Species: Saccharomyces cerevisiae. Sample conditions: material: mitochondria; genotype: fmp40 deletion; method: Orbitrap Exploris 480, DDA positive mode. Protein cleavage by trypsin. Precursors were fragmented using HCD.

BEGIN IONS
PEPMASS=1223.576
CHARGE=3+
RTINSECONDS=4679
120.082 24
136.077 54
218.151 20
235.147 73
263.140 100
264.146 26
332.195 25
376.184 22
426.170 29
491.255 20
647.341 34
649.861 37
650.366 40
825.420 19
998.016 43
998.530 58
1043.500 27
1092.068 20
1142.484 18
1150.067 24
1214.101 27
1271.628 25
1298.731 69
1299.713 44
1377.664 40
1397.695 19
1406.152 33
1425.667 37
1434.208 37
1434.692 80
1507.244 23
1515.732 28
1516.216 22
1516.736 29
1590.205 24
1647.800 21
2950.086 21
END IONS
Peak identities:
m/z 120.082: Imm-F
m/z 136.077: Imm-Y
m/z 218.151: y2
m/z 235.147: a2
m/z 263.140: b2
m/z 332.195: y3
m/z 426.170: DFY internal
m/z 491.255: b4
m/z 647.341: y6
m/z 649.861: y12 2+
m/z 650.366: y12 2+ isotope
m/z 825.420: y15 2+
m/z 998.016: y18 2+
m/z 1092.068: y20 2+
m/z 1214.101: y22 2+
m/z 1271.628: y23 2+
m/z 1298.731: y12
m/z 1377.664: y25 2+
m/z 1406.152: y26 2+
m/z 1425.667: y27-H2O 2+
m/z 1434.692: y27 2+
m/z 1516.216: y28 2+
Peptide call: YVLDFYGGPDDEN[+0.9840]GMPTFHVDVRPALDSLDNAK
Estimated confidence: probable, 85%
Could also be: none
Mods: deamidation on N13 | Theoretical neutral mass: 3667.6777 Da | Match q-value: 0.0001 | From protein: Holocytochrome-c synthase (CYC3, P06182) | Position in protein: 216-248 | Organism: Saccharomyces cerevisiae | Residues whose order the peaks leave open: Y1-V2, L3-D4, P9-D10, E12-N13, G14-M15, P16-F18, H19-D21, V22-D27, S28-D30, A32-K33